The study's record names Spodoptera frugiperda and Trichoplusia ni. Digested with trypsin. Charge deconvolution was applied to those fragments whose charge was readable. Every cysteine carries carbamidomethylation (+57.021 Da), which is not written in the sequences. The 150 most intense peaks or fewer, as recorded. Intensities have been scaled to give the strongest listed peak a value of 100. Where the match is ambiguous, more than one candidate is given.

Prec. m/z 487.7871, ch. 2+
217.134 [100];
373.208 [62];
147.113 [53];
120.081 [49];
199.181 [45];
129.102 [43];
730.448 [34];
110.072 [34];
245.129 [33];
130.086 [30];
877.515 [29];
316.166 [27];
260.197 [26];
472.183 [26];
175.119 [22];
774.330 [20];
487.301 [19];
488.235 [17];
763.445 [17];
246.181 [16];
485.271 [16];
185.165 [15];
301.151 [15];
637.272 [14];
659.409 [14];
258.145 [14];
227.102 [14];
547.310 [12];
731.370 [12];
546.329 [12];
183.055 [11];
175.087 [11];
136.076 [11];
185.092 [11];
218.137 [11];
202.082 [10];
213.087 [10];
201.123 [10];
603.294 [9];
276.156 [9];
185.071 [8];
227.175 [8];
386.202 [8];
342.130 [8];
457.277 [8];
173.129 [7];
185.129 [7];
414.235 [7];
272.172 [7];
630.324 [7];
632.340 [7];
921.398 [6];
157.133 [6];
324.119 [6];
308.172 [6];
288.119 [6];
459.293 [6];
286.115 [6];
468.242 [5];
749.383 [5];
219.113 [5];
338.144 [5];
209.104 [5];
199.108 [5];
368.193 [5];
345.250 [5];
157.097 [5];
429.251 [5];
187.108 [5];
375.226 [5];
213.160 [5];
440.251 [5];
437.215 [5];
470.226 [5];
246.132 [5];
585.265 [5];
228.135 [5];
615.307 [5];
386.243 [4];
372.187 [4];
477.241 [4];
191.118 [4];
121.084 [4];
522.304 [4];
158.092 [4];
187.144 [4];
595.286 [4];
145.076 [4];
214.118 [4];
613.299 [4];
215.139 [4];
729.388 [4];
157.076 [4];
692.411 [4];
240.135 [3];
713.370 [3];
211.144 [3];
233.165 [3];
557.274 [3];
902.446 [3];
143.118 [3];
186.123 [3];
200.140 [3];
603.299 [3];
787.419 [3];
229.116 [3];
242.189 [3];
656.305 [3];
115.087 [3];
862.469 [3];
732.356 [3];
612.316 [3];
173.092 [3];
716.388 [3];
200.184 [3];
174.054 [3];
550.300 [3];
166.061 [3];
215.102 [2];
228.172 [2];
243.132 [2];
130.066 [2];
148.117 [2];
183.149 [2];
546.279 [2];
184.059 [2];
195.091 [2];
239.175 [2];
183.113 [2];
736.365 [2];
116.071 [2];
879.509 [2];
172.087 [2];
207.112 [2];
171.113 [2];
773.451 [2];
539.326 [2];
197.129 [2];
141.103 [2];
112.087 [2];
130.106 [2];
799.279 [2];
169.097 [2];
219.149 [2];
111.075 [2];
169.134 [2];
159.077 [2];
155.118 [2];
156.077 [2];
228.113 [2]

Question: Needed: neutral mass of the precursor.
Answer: Using (m/z − 1.00728) × 2, the mass is 973.560 Da.

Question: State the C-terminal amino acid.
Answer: That is lysine (K).

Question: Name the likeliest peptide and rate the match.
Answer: PFALSNVVK
ID confidence: firm, 99%
Runners-up: nothing close

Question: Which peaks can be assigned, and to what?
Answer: {"120.081": "immonium F", "121.084": "immonium F iso1", "129.102": "y_1-18", "130.086": "y_1-17", "130.106": "y_1-18 iso1", "147.113": "y_1", "148.117": "y_1 iso1", "217.134": "a_2", "218.137": "a_2 iso1", "228.172": "y_2-18", "245.129": "b_2", "246.132": "b_2 iso1", "246.181": "y_2", "301.151": "internal-SNV", "316.166": "b_3", "345.250": "y_3", "386.202": "internal-ALSN", "414.235": "internal-LSNV", "429.251": "b_4", "459.293": "y_4", "546.329": "y_5", "612.316": "b_6-18", "613.299": "b_6-17", "630.324": "b_6", "659.409": "y_6", "729.388": "b_7", "730.448": "y_7", "877.515": "y_8"}

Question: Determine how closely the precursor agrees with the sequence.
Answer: Referenced to the computed m/z of 487.7871, the error is 0.0 ppm.

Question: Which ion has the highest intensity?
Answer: The peak at m/z 217.134 is assigned to a_2, which represents the first 2 residues (PF), charge 1+, minus CO.

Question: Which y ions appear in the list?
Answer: y1, y2, y3, y4, y5, y6, y7 and y8.

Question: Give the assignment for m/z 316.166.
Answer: The peak at m/z 316.166 comes from b_3, that is, the first 3 residues (PFA), charge 1+.